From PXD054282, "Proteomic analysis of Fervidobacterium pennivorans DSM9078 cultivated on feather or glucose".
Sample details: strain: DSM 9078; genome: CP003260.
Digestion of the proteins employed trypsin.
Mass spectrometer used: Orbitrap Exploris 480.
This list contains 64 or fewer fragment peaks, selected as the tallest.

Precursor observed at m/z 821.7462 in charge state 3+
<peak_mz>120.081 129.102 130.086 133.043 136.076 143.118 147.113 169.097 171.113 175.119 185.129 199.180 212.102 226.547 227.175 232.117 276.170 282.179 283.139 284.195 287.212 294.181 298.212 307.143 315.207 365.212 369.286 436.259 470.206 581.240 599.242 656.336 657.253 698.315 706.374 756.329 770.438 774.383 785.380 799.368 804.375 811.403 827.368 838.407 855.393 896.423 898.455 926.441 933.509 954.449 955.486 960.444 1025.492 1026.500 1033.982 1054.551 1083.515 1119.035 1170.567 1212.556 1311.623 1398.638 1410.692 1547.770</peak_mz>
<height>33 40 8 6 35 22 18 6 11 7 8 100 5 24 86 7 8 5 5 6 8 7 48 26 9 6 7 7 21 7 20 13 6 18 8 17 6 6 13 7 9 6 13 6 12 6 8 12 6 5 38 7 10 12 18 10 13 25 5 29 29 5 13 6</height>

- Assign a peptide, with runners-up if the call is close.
  LLAVFEDGAHVVGETNIVEYC[+57.0215]K [confident]

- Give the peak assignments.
  120.081: imm. F | 129.102: y1-H2O+ | 130.086: y1-NH3+ | 133.043: imm. C(cam) | 136.076: imm. Y | 143.118: AV-CO internal | 147.113: y1+ | 171.113: AV internal | 185.129: LA internal | 199.180: a2+ | 227.175: b2+ | 284.195: LAV internal | 298.212: b3+ | 307.143: y2+ | 470.206: y3+ | 581.240: y4-H2O+ | 599.242: y4+ | 698.315: y5+ | 774.383: y13++ | 811.403: y6+ | 838.407: y15++ | 960.444: y17++ | 1026.500: y8+ | 1033.982: y18++ | 1083.515: y19++ | 1119.035: y20++ | 1212.556: y10+ | 1311.623: y11+ | 1410.692: y12+
Probably co-isolated: FKNPAIVYMNNDVGLEGYAAFK (3+), giving 276.170: b2+ | 294.181: y2+ | 656.336: y6+ | 785.380: y7+ | 955.486: y9+ | 1054.551: y10+